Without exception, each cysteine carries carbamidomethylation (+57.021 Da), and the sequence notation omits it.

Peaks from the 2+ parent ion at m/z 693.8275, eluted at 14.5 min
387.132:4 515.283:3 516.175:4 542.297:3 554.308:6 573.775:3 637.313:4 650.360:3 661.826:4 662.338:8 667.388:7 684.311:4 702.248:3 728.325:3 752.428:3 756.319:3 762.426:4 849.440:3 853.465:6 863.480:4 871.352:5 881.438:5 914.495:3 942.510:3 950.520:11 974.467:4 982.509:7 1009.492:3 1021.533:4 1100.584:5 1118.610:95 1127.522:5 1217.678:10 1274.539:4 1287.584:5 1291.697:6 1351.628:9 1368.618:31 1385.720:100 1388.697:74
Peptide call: EQM[+15.9949]EWLIEHR
Posterior probability: 90%
Alternatives: -
Molecular formula: C60H91N17O19S; Precursor error: +0.5 ppm; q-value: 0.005; Protein match: Cullin-5 (Cul5, Q9D5V5); Position in protein: 755-764; Species: Mus musculus; Stretches of unproven order: E1-M3, I7-R10
Ions assigned:
387.13  b3-18
516.18  b4-18
554.31  y4
650.36  y5-17
661.83  precursor-64(2+)
667.39  y5
702.25  b5-18
853.47  y6
982.51  y7
Likely interfering peptide: APVPASTSVLGTASK (2+, m/z 693.39): y9 863.48, y10 950.52, y12 1118.61, y13 1217.68

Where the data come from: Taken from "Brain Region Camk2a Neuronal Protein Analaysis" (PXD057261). Sampled organism(s): Mus musculus. Camk2a+ excitatory neurons in mice were labelled in vivo with a cell-type-specific BONCAT tool (mutant PheRS expressed under Camk2a-Cre), brain regions were dissected, and labelled nascent proteins were enriched and analysed by LC-MS. These runs compare cortex from a BONCAT transgenic mouse with a wild-type background control to identify labelled neuronal proteins. Proteins were proteolysed with trypsin. Mass spectrometer used: timsTOF Pro.